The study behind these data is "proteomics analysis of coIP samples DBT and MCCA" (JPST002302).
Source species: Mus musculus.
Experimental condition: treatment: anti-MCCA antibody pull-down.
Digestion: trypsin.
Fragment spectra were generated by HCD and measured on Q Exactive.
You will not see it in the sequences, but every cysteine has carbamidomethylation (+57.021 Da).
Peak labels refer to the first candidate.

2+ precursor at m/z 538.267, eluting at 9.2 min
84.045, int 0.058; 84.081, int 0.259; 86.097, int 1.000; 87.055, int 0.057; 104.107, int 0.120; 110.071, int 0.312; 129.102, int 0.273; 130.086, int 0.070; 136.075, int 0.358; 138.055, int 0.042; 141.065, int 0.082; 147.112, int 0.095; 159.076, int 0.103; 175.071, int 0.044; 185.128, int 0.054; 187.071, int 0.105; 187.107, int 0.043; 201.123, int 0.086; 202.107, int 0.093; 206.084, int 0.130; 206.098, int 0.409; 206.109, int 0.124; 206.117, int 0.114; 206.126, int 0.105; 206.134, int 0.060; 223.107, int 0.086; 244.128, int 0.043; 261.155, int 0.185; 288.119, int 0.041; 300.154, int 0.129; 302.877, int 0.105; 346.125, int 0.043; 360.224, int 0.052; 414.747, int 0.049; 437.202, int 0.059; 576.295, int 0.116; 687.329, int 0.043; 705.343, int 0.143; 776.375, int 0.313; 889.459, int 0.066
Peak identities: {"imm E-H2O": 84.045, "imm K-NH3": 84.081, "imm L/I": 86.097, "imm N": 87.055, "y1-H2O+": 129.102, "y1-NH3+": 130.086, "y1+": 147.112, "a2+": 159.076, "internal IA": 185.128, "b2+": 187.071, "y2-NH3+": 244.128, "y2+": 261.155, "internal AES": 288.119, "b3+": 300.154, "internal ESQ[Deamidated]": 346.125, "y3+": 360.224, "y5+": 576.295, "y6-H2O+": 687.329, "y6+": 705.343, "y7+": 776.375, "y8+": 889.459}
Rank 1: ADIAESQ[Deamidated]VNK
Estimated confidence: 95%
PTMs: deamidation on Q7
Chemical formula: C44H74N12O19
Calculated monoisotopic mass: 1074.5193 Da
Stretches of unproven order: A1-D2, S6-Q7